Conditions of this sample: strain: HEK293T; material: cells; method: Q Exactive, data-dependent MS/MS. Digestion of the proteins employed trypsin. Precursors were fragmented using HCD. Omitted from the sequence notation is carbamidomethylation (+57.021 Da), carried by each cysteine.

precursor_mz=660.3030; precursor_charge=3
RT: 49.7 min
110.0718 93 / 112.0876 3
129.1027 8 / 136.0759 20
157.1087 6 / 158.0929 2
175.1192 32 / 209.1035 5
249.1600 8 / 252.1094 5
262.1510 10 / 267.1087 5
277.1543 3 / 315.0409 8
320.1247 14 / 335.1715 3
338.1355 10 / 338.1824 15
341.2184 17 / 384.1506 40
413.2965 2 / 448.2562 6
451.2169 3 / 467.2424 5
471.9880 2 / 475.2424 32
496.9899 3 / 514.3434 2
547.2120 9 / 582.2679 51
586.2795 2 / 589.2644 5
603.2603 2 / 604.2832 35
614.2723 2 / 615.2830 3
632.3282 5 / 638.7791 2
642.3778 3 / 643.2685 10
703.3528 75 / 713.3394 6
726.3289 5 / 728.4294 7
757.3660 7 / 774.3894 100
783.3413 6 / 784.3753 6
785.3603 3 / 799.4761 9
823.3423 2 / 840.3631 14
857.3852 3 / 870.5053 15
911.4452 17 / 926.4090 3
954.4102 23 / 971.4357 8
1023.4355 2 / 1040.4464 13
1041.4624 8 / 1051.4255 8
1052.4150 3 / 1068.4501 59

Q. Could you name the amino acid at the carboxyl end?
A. Arginine, written R.

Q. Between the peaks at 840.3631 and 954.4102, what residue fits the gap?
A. Here the gap is 114.0471, a match for asparagine (N) with its residue mass of 114.0429.

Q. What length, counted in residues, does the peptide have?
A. Residue count: 17.

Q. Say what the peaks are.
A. 175.1192 [y1], 338.1824 [y2], 475.2424 [y3], 604.2832 [y4], 703.3528 [y5], 774.3894 [y6], 911.4452 [y7], 467.2424 [b3], 582.2679 [b4], 726.3289 [b6], 783.3413 [b7], 840.3631 [b8], 954.4102 [b9], 1068.4501 [b10], 603.2603 [b11++], 638.7791 [b12++], 157.1087 [y1-H2O], 158.0929 [y1-NH3], 586.2795 [y4-H2O], 757.3660 [y6-NH3], 823.3423 [b8-NH3], 1051.4255 [b10-NH3], 926.4090 [a9], 209.1035 [int. HA], 252.1094 [int. NH], 267.1087 [int. EH], 320.1247 [int. FDG], 110.0718 [immonium H], 112.0876 [immonium R-NH3], 136.0759 [immonium Y]

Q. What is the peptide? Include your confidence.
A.
1) RYFDGSGGNNHAVEHYR: secure, 99%
Apparently also in the isolation window: SSYIAASTAKPPK (2+), giving 338.1355 [b3], 341.2184 [y3], 451.2169 [b4], 728.4294 [y7], 870.5053 [y9]